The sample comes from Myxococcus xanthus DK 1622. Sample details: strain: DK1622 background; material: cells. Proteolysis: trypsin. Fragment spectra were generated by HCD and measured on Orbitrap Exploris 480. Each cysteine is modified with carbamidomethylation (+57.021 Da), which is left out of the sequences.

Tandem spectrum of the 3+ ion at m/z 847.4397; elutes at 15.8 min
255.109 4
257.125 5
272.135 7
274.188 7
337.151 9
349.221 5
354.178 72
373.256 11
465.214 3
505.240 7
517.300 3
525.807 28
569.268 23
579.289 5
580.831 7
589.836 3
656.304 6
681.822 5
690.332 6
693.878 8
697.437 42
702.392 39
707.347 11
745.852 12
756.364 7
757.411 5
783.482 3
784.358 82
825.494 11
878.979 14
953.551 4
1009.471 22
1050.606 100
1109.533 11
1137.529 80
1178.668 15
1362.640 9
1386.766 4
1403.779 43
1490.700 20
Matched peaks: 274.19 y2+, 373.26 y3+, 697.44 y6+, 349.22 y6++, 825.49 y7+, 953.55 y8+, 1050.61 y9+, 525.81 y9++, 1178.67 y10+, 589.84 y10++, 1403.78 y12+, 702.39 y12++, 878.98 y15++, 272.14 b2+, 569.27 b5+, 656.30 b6+, 784.36 b7+, 1009.47 b9+, 505.24 b9++, 1137.53 b10+, 1362.64 b12+, 681.82 b12++, 1490.70 b13+, 745.85 b13++, 693.88 y12-NH3++, 255.11 b2-NH3+, 756.36 a7+, 1109.53 a10+, 257.13 int. QQ, 354.18 int. QPQ, 579.29 int. PQQPQ, 707.35 int. PQQPQQ
Candidate: DRPEASQPQQPQQPQQPQVVVR [secure]
Monoisotopic mass: 2539.2891 Da; Error: +3.2 ppm; Matched intensity: 95%; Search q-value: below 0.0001; Protein: OmpA domain protein (MXAN_5194, Q1D1X6); Protein's organism: Myxococcus xanthus; Precursor neutral mass: 2539.297 Da; Residues the ladder does not order: D1-R2, P3-A5, P8-Q9, P11-Q12, P17-V19, V21-R22